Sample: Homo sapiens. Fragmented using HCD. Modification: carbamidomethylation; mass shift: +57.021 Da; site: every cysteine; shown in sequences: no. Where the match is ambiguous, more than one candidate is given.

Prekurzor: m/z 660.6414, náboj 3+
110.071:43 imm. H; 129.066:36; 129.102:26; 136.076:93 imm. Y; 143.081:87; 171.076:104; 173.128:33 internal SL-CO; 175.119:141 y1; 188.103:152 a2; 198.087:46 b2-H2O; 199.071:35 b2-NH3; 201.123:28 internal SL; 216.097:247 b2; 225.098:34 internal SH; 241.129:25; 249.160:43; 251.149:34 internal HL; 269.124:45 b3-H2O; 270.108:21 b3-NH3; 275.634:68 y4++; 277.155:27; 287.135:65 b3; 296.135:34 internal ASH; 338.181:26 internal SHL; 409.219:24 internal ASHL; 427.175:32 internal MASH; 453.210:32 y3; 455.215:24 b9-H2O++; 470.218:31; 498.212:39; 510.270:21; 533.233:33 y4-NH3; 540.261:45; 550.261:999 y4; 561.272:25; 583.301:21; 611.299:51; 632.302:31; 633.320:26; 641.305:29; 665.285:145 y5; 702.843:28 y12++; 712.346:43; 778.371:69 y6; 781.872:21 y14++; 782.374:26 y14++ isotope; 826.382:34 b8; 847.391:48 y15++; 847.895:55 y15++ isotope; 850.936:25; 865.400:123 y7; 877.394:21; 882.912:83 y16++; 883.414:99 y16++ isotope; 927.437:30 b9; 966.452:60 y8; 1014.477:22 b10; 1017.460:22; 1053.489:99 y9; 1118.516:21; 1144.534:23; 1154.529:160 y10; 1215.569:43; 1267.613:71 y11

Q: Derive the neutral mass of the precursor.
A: The calculation (m/z − 1.00728) × 3 returns 1978.902 Da.

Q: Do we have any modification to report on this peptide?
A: No reportable modification.

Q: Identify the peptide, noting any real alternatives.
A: NTAMASHLTSTSLDPYDR
Estimated confidence: confident
Runners-up: none close